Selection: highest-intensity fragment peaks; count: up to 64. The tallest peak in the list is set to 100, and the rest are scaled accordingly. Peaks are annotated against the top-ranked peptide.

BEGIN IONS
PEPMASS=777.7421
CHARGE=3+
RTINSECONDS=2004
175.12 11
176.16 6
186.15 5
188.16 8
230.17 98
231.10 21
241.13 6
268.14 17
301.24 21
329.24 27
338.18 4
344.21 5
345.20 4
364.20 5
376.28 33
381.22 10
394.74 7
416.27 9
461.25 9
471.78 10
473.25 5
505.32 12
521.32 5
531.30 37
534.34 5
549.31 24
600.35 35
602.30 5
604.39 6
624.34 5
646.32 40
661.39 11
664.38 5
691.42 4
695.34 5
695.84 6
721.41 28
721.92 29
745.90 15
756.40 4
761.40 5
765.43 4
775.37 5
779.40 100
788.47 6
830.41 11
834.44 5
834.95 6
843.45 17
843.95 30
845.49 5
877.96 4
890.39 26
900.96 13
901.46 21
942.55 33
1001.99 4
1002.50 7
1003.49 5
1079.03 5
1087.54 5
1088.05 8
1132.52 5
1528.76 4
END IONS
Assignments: 376.28 y(1), 505.32 y(2), 604.39 y(3), 691.42 y(4), 788.47 y(5), 394.74 y(5)²⁺, 845.49 y(6), 942.55 y(7), 471.78 y(7)²⁺, 600.35 y(9)²⁺, 721.41 y(11)²⁺, 843.45 y(13)²⁺, 900.96 y(14)²⁺, 1001.99 y(16)²⁺, 329.24 b(1), 416.27 b(2), 531.30 b(3), 646.32 b(4), 775.37 b(5), 890.39 b(6), 1003.49 b(7), 1132.52 b(8), 695.34 b(10)²⁺, 834.44 y(13)-H2O²⁺, 301.24 a(1), 231.10 ET internal, 230.17 tag ion, 695.84 b(10)²⁺ 13C, 721.92 y(11)²⁺ 13C, 834.95 y(13)-H2O²⁺ 13C, 843.95 y(13)²⁺ 13C, 901.46 y(14)²⁺ 13C, 1002.50 y(16)²⁺ 13C
ID: (tmt)-VSDN(deam)EDLETRPGPSVEK(tmt) [confident, 99%]
Error: +1.6 ppm | Explained intensity: 66% | Order not shown by the fragments: T9-R10

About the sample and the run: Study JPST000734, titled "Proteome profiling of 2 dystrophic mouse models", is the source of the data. The sample was obtained from Mus musculus. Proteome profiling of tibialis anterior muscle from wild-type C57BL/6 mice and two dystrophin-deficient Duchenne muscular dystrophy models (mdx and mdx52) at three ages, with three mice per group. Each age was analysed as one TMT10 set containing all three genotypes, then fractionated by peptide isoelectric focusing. Sample conditions: strain: C57BL/6 background; material: tibialis anterior muscle; health: mixed: healthy and Duchenne muscular dystrophy models; time: 80 weeks of age; multiplexed genotypes: wild type, mdx, mdx52 (3 mice each); fraction: IEF fraction 14. Proteins were digested with trypsin. Acquisition: HCD on Q Exactive.